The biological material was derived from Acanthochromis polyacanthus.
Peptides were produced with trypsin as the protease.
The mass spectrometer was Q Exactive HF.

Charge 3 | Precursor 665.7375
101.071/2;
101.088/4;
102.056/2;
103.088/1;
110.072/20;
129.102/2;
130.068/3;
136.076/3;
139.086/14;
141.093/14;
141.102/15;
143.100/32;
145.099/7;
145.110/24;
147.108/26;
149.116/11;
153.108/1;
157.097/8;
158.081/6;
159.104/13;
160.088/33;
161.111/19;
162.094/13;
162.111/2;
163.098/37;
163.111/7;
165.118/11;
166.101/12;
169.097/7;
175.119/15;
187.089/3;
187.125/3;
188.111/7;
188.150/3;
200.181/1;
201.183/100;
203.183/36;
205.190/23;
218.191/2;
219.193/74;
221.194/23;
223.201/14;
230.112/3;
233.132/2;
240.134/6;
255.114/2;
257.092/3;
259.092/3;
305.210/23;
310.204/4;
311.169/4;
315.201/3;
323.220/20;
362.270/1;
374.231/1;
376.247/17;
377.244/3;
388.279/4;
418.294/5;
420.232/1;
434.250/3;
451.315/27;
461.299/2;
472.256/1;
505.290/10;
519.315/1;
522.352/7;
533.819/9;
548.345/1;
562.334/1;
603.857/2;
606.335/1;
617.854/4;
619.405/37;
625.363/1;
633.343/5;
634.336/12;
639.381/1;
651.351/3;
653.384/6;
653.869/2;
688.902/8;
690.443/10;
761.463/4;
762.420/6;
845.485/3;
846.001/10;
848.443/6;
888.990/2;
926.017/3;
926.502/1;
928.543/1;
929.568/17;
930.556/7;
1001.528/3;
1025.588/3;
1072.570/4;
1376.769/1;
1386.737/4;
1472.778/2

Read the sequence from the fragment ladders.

Charge 3+ and m/z 665.7375 put the neutral mass of the precursor at 1994.191 Da.

Starting from water plus a proton (19.018), the y series reads from the C-terminus:
y1 451.315: +432.297 = K(+304.21)
y2 522.352: +71.037 = A
y3 619.405: +97.053 = P
y4 690.443: +71.038 = A
y 929.568: +239.125 = residues left unassigned
Remainder from the last y ion to MH+: 1065.63 = residues left unassigned

b series read N-terminus first; origin at a proton (1.007):
b1 376.247: +375.240 = A with the terminal +304.21
b2 505.290: +129.043 = E
b3 634.336: +129.046 = E

From b 634.336, y 929.568 and the neutral mass: 432.30 = K(+304.21)

Reading, N- to C-terminus: (itraq8)-AEEK(itraq8)<239.125>APAK(itraq8) (unresolved stretches are given as masses).

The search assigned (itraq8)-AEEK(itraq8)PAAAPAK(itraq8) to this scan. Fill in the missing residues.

PAA weighs 239.127, for the gap of 239.125.
Its calculated mass is 1994.193 Da, and the precursor gives 1994.191.

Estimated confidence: 99%
Peak annotations: {"imm E": 102.056, "whole tag": 305.210, "y_3^2": 310.204, "b_1": 376.247, "y_1": 451.315, "b_2": 505.290, "y_2": 522.352, "b_4^2": 533.819, "a_3": 606.335, "y_3": 619.405, "b_3": 634.336, "b_7^2": 653.384, "b_8^2": 688.902, "y_4": 690.443, "y_7": 929.568}